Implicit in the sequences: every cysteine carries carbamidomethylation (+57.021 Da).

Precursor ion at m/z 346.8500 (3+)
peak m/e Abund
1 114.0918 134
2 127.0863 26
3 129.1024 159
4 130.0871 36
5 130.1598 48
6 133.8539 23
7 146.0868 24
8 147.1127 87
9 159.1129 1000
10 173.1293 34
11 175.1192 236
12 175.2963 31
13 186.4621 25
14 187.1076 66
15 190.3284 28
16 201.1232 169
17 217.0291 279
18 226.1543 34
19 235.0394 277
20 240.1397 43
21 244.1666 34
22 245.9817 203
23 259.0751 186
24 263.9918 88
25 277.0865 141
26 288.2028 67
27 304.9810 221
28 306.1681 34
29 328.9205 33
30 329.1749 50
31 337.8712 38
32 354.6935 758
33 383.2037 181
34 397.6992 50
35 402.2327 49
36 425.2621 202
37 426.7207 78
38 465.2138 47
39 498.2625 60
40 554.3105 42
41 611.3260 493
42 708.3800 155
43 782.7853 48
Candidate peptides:
1. SVSGPGEHLR - 99%
Mods: none
Molecular formula: C43H71N15O15
Mass error: +2.7 ppm
Matched intensity: 55%
Bond coverage: 8 of 9
Source protein: Thrombospondin-3 (THBS3, P49746)
Protein's organism: Homo sapiens
Residues whose order the peaks leave open: S1-V2
Peaks accounted for:
a2	159.1129
y1	175.1192
b2	187.1076
y2	288.2028
y5^2	306.1681
y6^2	354.6935
y7^2	383.2037
y3	425.2621
y8^2	426.7207
y4	554.3105
y5	611.3260
y6	708.3800

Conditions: Sample source (organism): Homo sapiens. MS/MS fragmentation: HCD.